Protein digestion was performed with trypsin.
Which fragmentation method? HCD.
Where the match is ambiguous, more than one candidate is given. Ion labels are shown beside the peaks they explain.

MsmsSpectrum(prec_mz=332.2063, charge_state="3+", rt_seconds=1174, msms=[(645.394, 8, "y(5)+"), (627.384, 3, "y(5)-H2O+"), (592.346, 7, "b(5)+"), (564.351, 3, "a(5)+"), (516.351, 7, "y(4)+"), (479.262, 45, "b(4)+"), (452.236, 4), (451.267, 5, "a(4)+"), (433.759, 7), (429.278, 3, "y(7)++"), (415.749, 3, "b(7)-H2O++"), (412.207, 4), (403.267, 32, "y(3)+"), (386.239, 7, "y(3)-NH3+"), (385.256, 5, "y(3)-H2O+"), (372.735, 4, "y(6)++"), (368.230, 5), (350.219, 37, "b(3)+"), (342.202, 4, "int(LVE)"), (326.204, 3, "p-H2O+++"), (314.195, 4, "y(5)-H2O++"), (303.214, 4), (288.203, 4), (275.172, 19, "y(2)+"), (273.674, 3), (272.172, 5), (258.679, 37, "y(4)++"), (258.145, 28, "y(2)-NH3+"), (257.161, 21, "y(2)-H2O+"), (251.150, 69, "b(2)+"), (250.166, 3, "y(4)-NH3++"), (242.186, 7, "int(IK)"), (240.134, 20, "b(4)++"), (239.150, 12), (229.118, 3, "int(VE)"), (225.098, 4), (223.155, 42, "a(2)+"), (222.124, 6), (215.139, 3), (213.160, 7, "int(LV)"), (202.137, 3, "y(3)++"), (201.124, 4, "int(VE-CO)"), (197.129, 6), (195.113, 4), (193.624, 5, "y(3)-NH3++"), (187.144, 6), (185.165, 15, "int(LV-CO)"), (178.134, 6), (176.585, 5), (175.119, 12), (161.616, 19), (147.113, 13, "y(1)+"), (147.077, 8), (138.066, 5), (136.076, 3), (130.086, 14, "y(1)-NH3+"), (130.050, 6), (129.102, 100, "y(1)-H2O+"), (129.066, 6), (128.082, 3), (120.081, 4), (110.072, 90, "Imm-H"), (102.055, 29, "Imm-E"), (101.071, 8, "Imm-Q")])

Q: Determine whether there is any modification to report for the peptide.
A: No, nothing to report.

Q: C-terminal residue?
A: K, lysine.

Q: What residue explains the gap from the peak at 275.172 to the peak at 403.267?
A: The spacing comes out at 128.095. That corresponds to lysine (K), residue mass 128.095.

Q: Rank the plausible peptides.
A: HLVEIKQK (confident)